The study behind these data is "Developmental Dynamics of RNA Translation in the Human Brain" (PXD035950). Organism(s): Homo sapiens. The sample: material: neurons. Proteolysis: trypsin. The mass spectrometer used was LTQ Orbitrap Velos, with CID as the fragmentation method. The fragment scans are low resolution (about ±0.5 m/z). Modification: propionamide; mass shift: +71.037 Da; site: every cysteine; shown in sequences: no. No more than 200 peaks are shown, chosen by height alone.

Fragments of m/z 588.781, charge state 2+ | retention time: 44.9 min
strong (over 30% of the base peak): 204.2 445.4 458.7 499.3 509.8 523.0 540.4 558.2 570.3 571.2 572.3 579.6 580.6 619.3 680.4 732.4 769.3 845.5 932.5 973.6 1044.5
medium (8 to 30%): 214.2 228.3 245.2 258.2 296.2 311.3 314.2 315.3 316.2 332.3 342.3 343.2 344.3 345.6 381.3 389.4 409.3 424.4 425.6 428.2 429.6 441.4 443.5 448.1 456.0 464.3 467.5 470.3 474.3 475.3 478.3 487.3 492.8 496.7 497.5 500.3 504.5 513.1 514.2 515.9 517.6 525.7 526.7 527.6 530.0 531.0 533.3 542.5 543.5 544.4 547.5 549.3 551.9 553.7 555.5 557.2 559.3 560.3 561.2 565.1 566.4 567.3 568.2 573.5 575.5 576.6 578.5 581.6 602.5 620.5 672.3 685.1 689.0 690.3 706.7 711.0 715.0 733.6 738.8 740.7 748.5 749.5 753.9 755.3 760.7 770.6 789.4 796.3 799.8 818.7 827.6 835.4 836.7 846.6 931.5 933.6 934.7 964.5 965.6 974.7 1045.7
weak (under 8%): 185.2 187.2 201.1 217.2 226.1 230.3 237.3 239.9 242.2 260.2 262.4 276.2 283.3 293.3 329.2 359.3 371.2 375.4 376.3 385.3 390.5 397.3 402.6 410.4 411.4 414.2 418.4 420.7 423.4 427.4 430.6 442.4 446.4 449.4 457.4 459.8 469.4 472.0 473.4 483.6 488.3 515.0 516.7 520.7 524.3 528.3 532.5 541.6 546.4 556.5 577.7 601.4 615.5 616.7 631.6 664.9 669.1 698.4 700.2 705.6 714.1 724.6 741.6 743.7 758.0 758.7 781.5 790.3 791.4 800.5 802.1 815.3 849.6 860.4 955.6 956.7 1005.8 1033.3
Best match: LVESECLQAN
Match probability: 99%
Formula: C48H81N13O19S
Monoisotopic mass: 1175.5492 Da
Explained intensity: 26%
Bonds covered: 7 of 9
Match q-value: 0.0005
Source protein: Thioredoxin domain-containing protein 17 (TXNDC17, Q9BRA2)
Location: 105-114
Species: Homo sapiens
Measured neutral mass: 1175.547 Da
Order not fixed by the main ion series: L1-V2, S4-E5
Fragment matches: 185.2 [a2], 187.2 [y2-NH3], 204.2 [y2], 314.2 [y3-H2O or a3], 342.3 [b3], 445.4 [y4], 446.4 [y4 13C], 558.2 [b5], 559.3 [b5 13C], 579.6 [precursor-H2O 2+], 619.3 [y5], 620.5 [y5 13C], 732.4 [b6], 733.6 [b6 13C], 835.4 [y7], 845.5 [b7], 846.6 [b7 13C], 955.6 [b8-H2O], 956.7 [b8-H2O 13C], 964.5 [y8], 973.6 [b8], 974.7 [b8 13C], 1044.5 [b9]